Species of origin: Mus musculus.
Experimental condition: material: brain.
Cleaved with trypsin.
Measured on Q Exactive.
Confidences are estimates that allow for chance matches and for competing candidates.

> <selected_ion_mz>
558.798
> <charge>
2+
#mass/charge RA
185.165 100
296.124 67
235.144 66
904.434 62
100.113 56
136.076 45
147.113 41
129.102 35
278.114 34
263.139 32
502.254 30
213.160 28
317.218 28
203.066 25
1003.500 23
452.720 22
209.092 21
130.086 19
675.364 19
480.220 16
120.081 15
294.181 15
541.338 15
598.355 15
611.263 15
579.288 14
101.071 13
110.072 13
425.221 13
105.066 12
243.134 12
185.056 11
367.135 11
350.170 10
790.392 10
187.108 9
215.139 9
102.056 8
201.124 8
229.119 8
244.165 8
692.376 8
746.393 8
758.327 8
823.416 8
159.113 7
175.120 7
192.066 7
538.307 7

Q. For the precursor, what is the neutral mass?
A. 1115.581 Da [(m/z − 1.00728) × 2].

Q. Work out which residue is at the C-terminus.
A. Lysine (K)

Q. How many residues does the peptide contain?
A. Its length is 9 residues.

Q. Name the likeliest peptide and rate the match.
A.
1. IVNDHLMFK	99%

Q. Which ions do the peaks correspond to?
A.
y1 147.113
y2 294.181
y3 425.221
y4 538.307
y5 675.364
y6 790.392
y7 904.434
y7++ 452.720
y8 1003.500
y8++ 502.254
b2 213.160
b5 579.288
b6 692.376
b7 823.416
y1-H2O 129.102
y1-NH3 130.086
a2 185.165
int NDH 367.135
int NDHL 480.220
Imm-H 110.072
Imm-F 120.081